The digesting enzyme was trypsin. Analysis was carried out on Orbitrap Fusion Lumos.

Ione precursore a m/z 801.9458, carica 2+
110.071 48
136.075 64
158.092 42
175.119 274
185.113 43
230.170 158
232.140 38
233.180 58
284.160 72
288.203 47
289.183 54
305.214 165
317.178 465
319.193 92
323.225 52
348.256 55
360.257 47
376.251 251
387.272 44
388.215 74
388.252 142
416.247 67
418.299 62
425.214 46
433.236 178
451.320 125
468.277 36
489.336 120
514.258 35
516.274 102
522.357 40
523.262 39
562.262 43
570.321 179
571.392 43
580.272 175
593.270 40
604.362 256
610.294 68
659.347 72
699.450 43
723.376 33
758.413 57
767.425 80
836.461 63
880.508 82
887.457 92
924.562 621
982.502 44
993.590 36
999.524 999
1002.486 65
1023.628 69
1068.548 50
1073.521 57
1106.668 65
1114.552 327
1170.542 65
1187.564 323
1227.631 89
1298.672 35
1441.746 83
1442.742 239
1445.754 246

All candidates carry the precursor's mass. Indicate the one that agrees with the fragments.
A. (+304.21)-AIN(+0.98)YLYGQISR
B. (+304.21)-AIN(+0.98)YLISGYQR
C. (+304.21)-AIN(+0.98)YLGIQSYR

Result: B, (+304.21)-AIN(+0.98)YLISGYQR.

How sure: almost certain
Fragment assignments: 136.075 (immonium Y); 158.092 (y1-NH3); 175.119 (y1); 305.214 (whole tag); 348.256 (a1); 376.251 (b1); 489.336 (b2); 523.262 (y4); 593.270 (y5-NH3); 604.362 (b3); 610.294 (y5); 723.376 (y6); 767.425 (b4); 836.461 (y7); 880.508 (b5); 982.502 (y8-NH3); 993.590 (b6); 999.524 (y8); 1114.552 (y9); 1227.631 (y10)